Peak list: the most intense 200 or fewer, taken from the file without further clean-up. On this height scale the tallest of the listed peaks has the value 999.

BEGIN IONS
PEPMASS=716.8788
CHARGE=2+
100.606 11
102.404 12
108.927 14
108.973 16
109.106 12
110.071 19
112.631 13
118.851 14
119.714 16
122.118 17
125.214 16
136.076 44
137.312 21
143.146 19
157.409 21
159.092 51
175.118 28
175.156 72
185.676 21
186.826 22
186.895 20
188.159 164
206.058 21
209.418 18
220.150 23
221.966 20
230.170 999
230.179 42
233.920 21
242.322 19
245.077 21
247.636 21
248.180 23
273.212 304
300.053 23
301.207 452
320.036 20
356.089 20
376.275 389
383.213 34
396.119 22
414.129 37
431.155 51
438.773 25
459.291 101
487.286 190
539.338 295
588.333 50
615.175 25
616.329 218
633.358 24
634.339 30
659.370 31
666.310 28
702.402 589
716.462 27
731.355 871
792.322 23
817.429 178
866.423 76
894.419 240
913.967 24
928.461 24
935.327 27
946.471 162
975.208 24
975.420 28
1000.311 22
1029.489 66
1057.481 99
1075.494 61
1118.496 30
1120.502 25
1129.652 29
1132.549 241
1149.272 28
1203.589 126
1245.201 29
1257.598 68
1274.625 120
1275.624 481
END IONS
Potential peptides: {"[+229.1629]-AWEDYYK[+229.1629]": "99%"}
Chemical formula: C63[13C]8H99N11[15N]2O18
Mass error: -0.7 ppm
Precursor neutral mass: 1431.743 Da
Fragment assignments:
376.275 → y1 +K[+229.1629]
539.338 → y2 +Y
702.402 → y3 +Y
817.429 → y4 +D
946.471 → y5 +E
1132.549 → y6 +W
301.207 → b1 +[+229.1629]-A
487.286 → b2 +W
616.329 → b3 +E
731.355 → b4 +D
894.419 → b5 +Y
1057.481 → b6 +Y
928.461 → y5-H2O
273.212 → a1
459.291 → a2
588.333 → a3
866.423 → a5
1029.489 → a6
245.077 → internal-ED
431.155 → internal-WED
136.076 → immonium Y
159.092 → immonium W
230.170 → intact tag

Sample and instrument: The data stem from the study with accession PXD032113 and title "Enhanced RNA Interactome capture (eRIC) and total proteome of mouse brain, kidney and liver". In terms of species, the sample is from Mus musculus. Experimental condition: strain: C57BL/6J; genotype: wild type. The proteins had been digested by trypsin. Instrument | Orbitrap Fusion Lumos.